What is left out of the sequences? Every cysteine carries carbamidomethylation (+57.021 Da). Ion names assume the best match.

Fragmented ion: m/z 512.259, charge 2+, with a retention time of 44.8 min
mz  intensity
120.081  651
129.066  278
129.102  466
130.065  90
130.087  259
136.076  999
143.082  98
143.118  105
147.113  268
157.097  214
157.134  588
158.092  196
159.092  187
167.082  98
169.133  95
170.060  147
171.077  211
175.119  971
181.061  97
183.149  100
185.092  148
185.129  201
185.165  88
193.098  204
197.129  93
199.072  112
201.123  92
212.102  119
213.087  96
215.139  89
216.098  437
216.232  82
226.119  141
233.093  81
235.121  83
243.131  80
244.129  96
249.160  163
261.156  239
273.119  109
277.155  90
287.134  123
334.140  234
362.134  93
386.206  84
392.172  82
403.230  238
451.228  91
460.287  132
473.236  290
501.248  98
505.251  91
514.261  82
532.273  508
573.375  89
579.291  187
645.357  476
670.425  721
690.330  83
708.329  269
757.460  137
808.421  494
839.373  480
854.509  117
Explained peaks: y1 (175.119) | y3 (403.230) | y4 (532.273) | y5 (645.357) | y6 (808.421) | b2 (216.098) | y1-17 (158.092) | y2-17 (273.119) | y3-17 (386.206) | y4-18 (514.261) | b2-17 (199.072) | b3-17 (362.134) | Y immonium (136.076)
Proposed sequence: TNYLELDR 99%
Chemical formula: C44H70N12O16; From protein: Syntaxin-binding protein 3 (Stxbp3, Q60770)
Likely interfering peptide: ALMEQFER (2+, m/z 512.25): b2 (185.129) | y3 (451.228) | y4 (579.291) | y5 (708.329) | y6 (839.373)

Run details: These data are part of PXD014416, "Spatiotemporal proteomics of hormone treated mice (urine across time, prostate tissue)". Species of origin: Mus musculus. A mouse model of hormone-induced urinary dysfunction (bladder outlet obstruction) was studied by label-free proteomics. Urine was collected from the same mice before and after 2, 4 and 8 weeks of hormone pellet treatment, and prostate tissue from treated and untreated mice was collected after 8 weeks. Protein digestion was performed with trypsin. The instrument in this experiment was Q Exactive; ions were fragmented by HCD.